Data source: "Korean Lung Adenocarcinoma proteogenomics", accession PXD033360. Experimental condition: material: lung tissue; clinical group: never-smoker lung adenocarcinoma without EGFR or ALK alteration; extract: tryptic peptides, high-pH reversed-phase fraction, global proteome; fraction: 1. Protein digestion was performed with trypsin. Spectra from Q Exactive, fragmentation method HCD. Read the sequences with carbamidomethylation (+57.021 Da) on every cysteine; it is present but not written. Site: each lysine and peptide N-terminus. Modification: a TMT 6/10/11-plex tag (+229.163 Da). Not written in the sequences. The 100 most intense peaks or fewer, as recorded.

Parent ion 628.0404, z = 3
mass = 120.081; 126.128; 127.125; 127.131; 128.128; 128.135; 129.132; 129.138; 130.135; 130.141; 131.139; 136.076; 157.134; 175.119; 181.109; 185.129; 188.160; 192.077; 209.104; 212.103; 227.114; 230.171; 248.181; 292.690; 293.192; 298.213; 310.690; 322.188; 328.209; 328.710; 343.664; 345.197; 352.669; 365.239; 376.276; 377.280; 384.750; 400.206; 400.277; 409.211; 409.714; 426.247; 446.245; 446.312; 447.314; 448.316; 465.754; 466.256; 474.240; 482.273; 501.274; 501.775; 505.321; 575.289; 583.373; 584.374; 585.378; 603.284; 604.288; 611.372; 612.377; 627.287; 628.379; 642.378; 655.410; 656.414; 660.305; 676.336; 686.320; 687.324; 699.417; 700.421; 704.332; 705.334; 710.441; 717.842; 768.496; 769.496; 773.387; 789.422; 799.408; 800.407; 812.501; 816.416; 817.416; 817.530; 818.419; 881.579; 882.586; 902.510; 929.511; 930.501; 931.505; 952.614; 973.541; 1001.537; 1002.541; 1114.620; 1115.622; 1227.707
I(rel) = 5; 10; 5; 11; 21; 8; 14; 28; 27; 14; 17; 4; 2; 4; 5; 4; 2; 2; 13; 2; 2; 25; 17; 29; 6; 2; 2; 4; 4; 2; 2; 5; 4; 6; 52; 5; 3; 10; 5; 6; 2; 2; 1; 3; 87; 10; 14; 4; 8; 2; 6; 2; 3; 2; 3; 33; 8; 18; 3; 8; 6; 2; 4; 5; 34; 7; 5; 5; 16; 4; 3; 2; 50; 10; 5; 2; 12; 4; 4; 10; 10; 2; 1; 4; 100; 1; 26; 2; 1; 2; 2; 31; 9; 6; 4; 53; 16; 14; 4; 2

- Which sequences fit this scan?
  - DEETLIALLAHAK (near certain)

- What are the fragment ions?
  - reporter ion, 126.128
- reporter ion, 127.125
- reporter ion, 127.131
- reporter ion, 128.128
- reporter ion, 128.135
- reporter ion, 129.132
- reporter ion, 129.138
- reporter ion, 130.135
- reporter ion, 130.141
- reporter ion, 131.139
- int(IA-CO), 157.134
- int(AH-CO), 181.109
- int(IA), 185.129
- int(AH), 209.104
- intact tag, 230.171
- y3++, 292.690
- y3++ iso1, 293.192
- int(LIA), 298.213
- int(LAH), 322.188
- y4++, 328.209
- y4++ iso1, 328.710
- b1+, 345.197
- y1+, 376.276
- y1+ iso1, 377.280
- y5++, 384.750
- a2+, 446.245
- y2+, 447.314
- y2+ iso1, 448.316
- b2+, 474.240
- a3+, 575.289
- y3+, 584.374
- y3+ iso1, 585.378
- b3+, 603.284
- b3+ iso1, 604.288
- y4+, 655.410
- y4+ iso1, 656.414
- a4+, 676.336
- b4-H2O+, 686.320
- b4-H2O+ iso1, 687.324
- b4+, 704.332
- b4+ iso1, 705.334
- y5+, 768.496
- y5+ iso1, 769.496
- a5+, 789.422
- b5-H2O+, 799.408
- b5-H2O+ iso1, 800.407
- b5+, 817.416
- b5+ iso1, 818.419
- y6+, 881.579
- y6+ iso1, 882.586
- a6+, 902.510
- b6+, 930.501
- b6+ iso1, 931.505
- y7+, 952.614
- a7+, 973.541
- b7+, 1001.537
- b7+ iso1, 1002.541
- b8+, 1114.620
- b8+ iso1, 1115.622
- b9+, 1227.707

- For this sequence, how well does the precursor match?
  From the calculated m/z, 628.0398, an error of +0.9 ppm follows.

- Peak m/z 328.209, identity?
  m/z 328.209 is labelled y4++, which refers to the last 4 residues (AHAK), charge 2+.

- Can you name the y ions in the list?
  y1, y2, y3, y4, y5, y6 and y7.